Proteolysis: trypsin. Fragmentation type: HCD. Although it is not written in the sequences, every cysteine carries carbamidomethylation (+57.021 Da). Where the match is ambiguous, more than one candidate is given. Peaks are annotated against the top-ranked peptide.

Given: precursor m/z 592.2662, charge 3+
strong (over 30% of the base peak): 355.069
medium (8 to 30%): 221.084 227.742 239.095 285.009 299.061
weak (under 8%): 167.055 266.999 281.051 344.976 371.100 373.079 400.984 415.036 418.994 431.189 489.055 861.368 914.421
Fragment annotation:
| m/z | ion |
|---|---|
| 861.368 | y8 |
| 431.189 | y8++ |
| 914.421 | b9 |
Potential peptides:
1. KAESSPNAEPSDEGNSR - low, 60%
Measured neutral mass: 1773.777 Da